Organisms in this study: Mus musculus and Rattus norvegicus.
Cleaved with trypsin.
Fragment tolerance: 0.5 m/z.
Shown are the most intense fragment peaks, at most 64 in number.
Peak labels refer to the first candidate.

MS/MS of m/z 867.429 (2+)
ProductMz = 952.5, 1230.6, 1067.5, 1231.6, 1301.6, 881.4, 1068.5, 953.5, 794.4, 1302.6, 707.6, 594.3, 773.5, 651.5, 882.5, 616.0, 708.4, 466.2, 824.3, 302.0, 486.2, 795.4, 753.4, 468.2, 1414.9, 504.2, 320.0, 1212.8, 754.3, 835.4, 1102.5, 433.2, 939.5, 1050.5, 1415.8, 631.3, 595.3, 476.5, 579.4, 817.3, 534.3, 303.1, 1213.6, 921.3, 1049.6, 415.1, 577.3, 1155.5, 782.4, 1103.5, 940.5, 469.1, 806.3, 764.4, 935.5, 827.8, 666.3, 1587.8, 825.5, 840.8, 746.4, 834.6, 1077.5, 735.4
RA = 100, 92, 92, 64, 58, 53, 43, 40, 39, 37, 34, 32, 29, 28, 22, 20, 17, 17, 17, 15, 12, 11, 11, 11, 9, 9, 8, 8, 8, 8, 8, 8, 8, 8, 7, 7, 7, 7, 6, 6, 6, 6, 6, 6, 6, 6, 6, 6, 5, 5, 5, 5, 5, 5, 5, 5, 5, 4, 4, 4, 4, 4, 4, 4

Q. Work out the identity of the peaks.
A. y3 466.2 | y4 594.3 | y6 794.4 | y7 881.4 | y8 952.5 | y9 1067.5 | y9(2+) 534.3 | y10 1230.6 | y10(2+) 616.0 | y11 1301.6 | y11(2+) 651.5 | y12 1414.9 | y13(2+) 773.5 | y14(2+) 824.3 | b3 320.0 | b4 433.2 | b5 504.2 | b7 782.4 | b14 1587.8 | y4-NH3 577.3 | y8-NH3 935.5 | y9-H2O 1049.6 | y9-NH3 1050.5 | b3-H2O 302.0 | b4-H2O 415.1 | b5-H2O 486.2 | b8-H2O 835.4 | y5 or y12(2+) 707.6 | y4 13C 595.3 | y6 13C 795.4 | y7 13C 882.5 | y8 13C 953.5 | y9 13C 1068.5 | y10 13C 1231.6 | y11 13C 1302.6 | y12 13C 1415.8

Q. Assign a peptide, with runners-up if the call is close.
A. STMLAYDASSIQYRK (99%)